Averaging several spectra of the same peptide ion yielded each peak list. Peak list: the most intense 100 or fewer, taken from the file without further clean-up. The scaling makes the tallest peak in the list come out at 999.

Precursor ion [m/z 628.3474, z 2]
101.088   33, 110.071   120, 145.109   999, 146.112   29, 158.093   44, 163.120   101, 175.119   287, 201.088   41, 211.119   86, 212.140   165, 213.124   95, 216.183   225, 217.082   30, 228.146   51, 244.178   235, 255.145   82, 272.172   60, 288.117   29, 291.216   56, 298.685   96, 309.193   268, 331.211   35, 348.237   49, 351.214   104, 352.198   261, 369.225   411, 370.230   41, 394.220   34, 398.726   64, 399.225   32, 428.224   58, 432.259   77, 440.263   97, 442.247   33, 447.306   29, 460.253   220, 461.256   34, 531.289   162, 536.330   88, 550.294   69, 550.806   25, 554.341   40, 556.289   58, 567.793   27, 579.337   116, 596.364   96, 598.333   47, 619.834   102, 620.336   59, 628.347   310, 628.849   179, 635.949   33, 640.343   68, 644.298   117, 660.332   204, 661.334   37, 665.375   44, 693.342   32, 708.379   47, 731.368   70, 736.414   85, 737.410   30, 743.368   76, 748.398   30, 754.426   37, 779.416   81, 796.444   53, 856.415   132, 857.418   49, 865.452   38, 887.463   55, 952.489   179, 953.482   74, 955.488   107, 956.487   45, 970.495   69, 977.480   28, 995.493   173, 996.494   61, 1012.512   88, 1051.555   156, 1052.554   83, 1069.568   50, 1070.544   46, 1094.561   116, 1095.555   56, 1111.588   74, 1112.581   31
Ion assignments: 175.119 -> y1 +R | 272.172 -> y2 +P | 369.225 -> y3 +P | 596.364 -> y5 +AR | 298.685 -> y5(2+) | 796.444 -> y7 +AE | 398.726 -> y7(2+) | 1012.512 -> y9 +SE | 244.178 -> b1 +(itraq4)-V | 331.211 -> b2 +S | 460.253 -> b3 +E | 531.289 -> b4 +A | 660.332 -> b5 +E | 731.368 -> b6 +A | 887.463 -> b7 +R | 158.093 -> y1-NH3 | 255.145 -> y2-NH3 | 351.214 -> y3-H2O | 352.198 -> y3-NH3 | 579.337 -> y5-NH3 | 708.379 -> y6-NH3 | 779.416 -> y7-NH3 | 995.493 -> y9-NH3 | 216.183 -> a1 | 432.259 -> a3 | 619.834 -> parent-NH3(2+) | 628.347 -> parent(2+) | 201.088 -> internal EA | 217.082 -> internal SE | 228.146 -> internal AR | 288.117 -> internal SEA | 428.224 -> internal AEAR | 145.109 -> whole tag | 146.112 -> whole tag M+1 | 370.230 -> y3 M+1 | 399.225 -> y7(2+) M+1 | 461.256 -> b3 M+1 | 620.336 -> parent-NH3(2+) M+1 | 628.849 -> parent(2+) M+1 | 661.334 -> b5 M+1 | 996.494 -> y9-NH3 M+1
Rank 1: (itraq4)-VSEAEARPPR (prob. 99%)
PTMs: an iTRAQ 4-plex tag on the N-terminus | Chemical formula: C50[13C]3H90N17[15N]O17 | Matched intensity: 61% | Residues the ladder does not order: none

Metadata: Sample source (organism): Arabidopsis thaliana. Fragmentation was done with HCD.